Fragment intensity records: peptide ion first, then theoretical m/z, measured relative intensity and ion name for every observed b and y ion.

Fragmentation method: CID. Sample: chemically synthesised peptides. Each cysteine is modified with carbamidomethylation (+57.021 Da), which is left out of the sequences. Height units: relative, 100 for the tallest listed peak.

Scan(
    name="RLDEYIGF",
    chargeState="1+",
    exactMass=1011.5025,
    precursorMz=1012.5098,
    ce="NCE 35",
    mz=np.array([385.219, 499.255, 514.262, 677.325, 743.325, 790.409, 847.431, 856.409]),
    rel_int=np.array([100, 4, 68, 35, 1, 43, 95, 3]),
    label=["b3", "y4", "b4", "b5", "y6", "b6", "b7", "y7"]
)

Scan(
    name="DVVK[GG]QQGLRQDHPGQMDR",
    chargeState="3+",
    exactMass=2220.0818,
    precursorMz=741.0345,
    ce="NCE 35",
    mz=np.array([215.103, 314.171, 342.687, 352.163, 421.186, 478.206, 549.245, 556.309, 569.820, 606.266, 620.286, 633.849, 676.828, 684.367, 691.363, 703.319, 705.339, 759.892, 769.368, 808.419, 812.426, 833.397, 836.929, 840.378, 900.959, 954.466, 955.405, 966.479, 982.532, 1004.000, 1023.992, 1083.464, 1138.633, 1381.718, 1518.777]),
    rel_int=np.array([2, 2, 2, 7, 8, 1, 2, 4, 4, 7, 11, 2, 7, 4, 5, 100, 25, 28, 13, 3, 2, 18, 3, 21, 2, 40, 4, 6, 2, 25, 16, 2, 1, 5, 2]),
    label=["b2", "b3", "b5(2+)", "y6(2+)", "y3", "y8(2+)", "y4", "b4", "b9(2+)", "y5", "y10(2+)", "b10(2+)", "y11(2+)", "b5", "b11(2+)", "y6", "y12(2+)", "b12(2+)", "y13(2+)", "b13(2+)", "b6", "y14(2+)", "b14(2+)", "y7", "b15(2+)", "y15(2+)", "y8", "b16(2+)", "b8", "y16(2+)", "b17(2+)", "y9", "b9", "b11", "b12"]
)

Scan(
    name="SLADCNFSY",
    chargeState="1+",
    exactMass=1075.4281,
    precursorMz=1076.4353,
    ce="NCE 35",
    mz=np.array([387.187, 416.182, 530.225, 547.218, 661.261, 690.255, 805.282, 808.329, 876.319, 895.361]),
    rel_int=np.array([3, 1, 4, 9, 16, 14, 14, 100, 33, 61]),
    label=["b4", "y3", "y4", "b5", "b6", "y5", "y6", "b7", "y7", "b8"]
)

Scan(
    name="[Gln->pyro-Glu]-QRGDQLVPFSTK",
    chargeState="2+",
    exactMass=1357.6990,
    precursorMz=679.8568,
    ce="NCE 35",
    mz=np.array([248.160, 268.140, 335.193, 440.189, 482.261, 568.247, 579.314, 624.341, 780.400, 791.466, 877.453, 919.525, 1024.521, 1091.573, 1111.553, 1212.601]),
    rel_int=np.array([2, 1, 4, 21, 3, 5, 80, 2, 100, 1, 2, 9, 8, 2, 4, 5]),
    label=["y2", "b2", "y3", "b4", "y4", "b5", "y5", "y11(2+)", "b7", "y7", "b8", "y8", "b9", "y10", "b10", "b11"]
)